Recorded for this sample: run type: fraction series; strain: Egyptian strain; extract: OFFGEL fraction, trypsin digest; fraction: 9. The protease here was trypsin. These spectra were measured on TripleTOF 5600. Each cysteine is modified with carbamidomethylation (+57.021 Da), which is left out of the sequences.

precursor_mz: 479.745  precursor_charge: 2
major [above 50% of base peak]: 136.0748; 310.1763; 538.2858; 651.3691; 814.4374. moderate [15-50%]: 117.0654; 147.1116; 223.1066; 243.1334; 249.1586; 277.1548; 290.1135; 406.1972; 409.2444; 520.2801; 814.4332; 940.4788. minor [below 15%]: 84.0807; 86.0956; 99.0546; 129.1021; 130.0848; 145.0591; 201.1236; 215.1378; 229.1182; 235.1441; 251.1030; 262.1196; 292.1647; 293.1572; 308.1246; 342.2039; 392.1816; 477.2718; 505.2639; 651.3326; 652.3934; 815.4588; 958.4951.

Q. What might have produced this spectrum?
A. GSYIEVYK
Probability correct: 99%

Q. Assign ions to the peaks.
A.
mz,ion
84.0807,immonium K-NH3
86.0956,immonium L/I
117.0654,a2
129.1021,y1-H2O
130.0848,y1-NH3
136.0748,immonium Y
145.0591,b2
147.1116,y1
201.1236,EV-CO internal
215.1378,IE-CO internal
223.1066,SY-CO internal
229.1182,EV internal
243.1334,IE internal
249.1586,YI-CO internal
251.1030,SY internal
277.1548,YI internal
290.1135,b3-H2O
292.1647,y2-H2O
308.1246,b3
310.1763,y2
342.2039,IEV internal
392.1816,EVY internal
406.1972,YIE internal
409.2444,y3
505.2639,YIEV internal
520.2801,y4-H2O
538.2858,y4
651.3691,y5
814.4332,y6

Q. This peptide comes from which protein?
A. Interleukin-4 inducing immunoglobulin-binding domain-containing protein (MS3_00010033, A0A922LU96), residues 57 to 64 (not unique: other genes encoding it, 8).

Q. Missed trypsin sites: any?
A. None were missed.

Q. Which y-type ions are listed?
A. y1, y2, y3, y4, y5 and y6.

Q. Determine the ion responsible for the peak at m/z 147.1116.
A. That's y1 at m/z 147.1116, in other words the last residue (K), charge 1+.